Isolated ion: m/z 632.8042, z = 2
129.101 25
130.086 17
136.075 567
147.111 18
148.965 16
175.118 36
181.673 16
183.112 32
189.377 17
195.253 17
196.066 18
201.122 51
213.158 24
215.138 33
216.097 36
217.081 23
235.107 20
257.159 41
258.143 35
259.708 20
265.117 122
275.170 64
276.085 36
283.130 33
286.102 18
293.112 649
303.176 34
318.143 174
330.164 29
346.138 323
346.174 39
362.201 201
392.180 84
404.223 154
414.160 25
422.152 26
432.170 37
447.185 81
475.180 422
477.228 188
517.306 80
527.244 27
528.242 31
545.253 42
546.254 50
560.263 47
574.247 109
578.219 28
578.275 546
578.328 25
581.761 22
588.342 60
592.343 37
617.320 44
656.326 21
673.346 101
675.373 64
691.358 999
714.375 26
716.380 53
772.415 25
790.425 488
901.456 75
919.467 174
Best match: [Glu->pyro-Glu]-EAYEVLTDSQK
Certainty: 75%
Could also be: anything else - 25%
Precursor neutral mass: 1263.594 Da
Annotated peaks:
- 147.111: y1
- 275.170: y2
- 362.201: y3
- 477.228: y4
- 578.275: y5
- 691.358: y6
- 790.425: y7
- 919.467: y8
- 346.138: b3
- 475.180: b4
- 574.247: b5
- 129.101: y1-H2O
- 130.086: y1-NH3
- 257.159: y2-H2O
- 258.143: y2-NH3
- 560.263: y5-H2O
- 673.346: y6-H2O
- 772.415: y7-H2O
- 901.456: y8-H2O
- 318.143: a3
- 447.185: a4
- 546.254: a5
- 213.158: internal VL
- 215.138: internal LT
- 216.097: internal SQ
- 217.081: internal TD
- 235.107: internal AY
- 265.117: internal YE-CO
- 293.112: internal YE
- 330.164: internal LTD
- 392.180: internal YEV
- 432.170: internal TDSQ
- 136.075: Imm-Y

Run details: Digestion: trypsin. MS/MS on Orbitrap Fusion Lumos, fragmentation by HCD.